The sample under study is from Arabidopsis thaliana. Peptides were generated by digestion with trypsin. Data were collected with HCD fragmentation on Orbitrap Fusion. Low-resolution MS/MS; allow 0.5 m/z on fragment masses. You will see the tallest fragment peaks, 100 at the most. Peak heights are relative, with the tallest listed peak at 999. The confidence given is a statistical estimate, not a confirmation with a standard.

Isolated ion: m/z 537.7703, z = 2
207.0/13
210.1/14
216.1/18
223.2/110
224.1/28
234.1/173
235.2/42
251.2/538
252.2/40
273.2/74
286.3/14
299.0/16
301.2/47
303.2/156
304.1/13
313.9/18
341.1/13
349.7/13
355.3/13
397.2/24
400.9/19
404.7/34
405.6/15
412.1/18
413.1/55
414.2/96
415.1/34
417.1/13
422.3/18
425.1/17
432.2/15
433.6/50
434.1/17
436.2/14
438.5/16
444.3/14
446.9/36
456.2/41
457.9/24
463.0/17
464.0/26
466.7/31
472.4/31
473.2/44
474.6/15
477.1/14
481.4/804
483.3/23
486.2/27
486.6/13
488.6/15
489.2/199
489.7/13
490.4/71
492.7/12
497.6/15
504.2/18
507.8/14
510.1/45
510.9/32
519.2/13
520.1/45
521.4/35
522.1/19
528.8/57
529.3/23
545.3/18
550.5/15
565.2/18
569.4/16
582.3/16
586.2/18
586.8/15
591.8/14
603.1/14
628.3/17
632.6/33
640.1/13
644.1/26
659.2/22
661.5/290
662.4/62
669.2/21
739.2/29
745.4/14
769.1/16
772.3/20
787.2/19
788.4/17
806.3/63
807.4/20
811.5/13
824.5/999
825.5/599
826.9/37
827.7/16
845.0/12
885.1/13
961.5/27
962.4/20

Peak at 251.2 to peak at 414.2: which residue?
Measured gap 163.0 versus residue mass 163.1: a match to tyrosine (Y).

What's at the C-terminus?
Arginine, i.e. R.

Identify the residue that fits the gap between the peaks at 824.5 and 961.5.
gap=137.0; residue=histidine (H); residue mass=137.1

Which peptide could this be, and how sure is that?
IHYGDGEKR, probability 0.99

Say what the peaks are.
{"y2": 303.2, "y4": 489.2, "y6": 661.5, "y7": 824.5, "y8": 961.5, "y8 2+": 481.4, "b2": 251.2, "b3": 414.2, "b7": 772.3, "b2-NH3": 234.1, "a2": 223.2, "prec-H2O 2+": 528.8, "b3 13C": 415.1, "y6 13C": 662.4, "y7 13C": 825.5, "y8 13C": 962.4}

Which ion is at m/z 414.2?
The signal at m/z 414.2 is annotated b3: the first 3 residues (IHY), charge 1+.

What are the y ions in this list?
y2, y4, y6, y7 and y8.

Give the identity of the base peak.
Peak m/z 824.5 -> y7: the last 7 residues (YGDGEKR), charge 1+.

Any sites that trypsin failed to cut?
1 left uncut: after K8.